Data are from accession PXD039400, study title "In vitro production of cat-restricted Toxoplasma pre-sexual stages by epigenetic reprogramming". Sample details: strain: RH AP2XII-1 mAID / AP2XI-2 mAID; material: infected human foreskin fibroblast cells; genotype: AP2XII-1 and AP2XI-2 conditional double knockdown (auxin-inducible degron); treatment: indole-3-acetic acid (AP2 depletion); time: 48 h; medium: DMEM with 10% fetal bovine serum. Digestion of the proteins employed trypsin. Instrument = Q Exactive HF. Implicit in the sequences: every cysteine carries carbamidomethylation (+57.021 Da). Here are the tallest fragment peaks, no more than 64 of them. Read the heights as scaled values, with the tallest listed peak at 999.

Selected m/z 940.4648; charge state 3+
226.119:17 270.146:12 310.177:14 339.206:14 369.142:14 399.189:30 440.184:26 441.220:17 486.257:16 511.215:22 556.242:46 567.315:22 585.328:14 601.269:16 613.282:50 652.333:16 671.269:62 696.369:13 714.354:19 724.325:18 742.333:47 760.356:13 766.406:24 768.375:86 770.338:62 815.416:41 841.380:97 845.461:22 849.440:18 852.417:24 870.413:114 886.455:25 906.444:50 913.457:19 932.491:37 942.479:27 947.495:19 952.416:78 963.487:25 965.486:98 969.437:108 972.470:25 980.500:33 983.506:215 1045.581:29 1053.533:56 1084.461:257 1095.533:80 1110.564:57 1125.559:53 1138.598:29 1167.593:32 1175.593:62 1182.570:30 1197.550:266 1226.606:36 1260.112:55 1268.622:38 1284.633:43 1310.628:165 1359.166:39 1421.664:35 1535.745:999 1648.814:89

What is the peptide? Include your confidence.
SDVPATEVDEKLPQLLDQAVDDMYK
Estimated confidence: 99%

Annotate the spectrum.
310.177,y(2)
441.220,y(3)
556.242,y(4)
671.269,y(5)
770.338,y(6)
841.380,y(7)
969.437,y(8)
1084.461,y(9)
1197.550,y(10)
1310.628,y(11)
1535.745,y(13)
768.375,y(13)++
1648.814,y(14)
1175.593,y(20)++
399.189,b(4)
1284.633,b(12)
952.416,y(8)-NH3
1421.664,y(12)-NH3
226.119,int(PQ)
270.146,int(PAT)
339.206,int(LPQ)
486.257,int(DEKL)
567.315,int(PQLLD)
613.282,int(PATEVD)

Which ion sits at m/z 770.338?
What appears at m/z 770.338 is y(6), namely the last 6 residues (VDDMYK), charge 1+.

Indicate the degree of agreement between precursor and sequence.
Compared with the calculated m/z (940.4600), the error amounts to +5.1 ppm.

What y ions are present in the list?
y2, y3, y4, y5, y6, y7, y8, y9, y10, y11, y13, y14 and y20.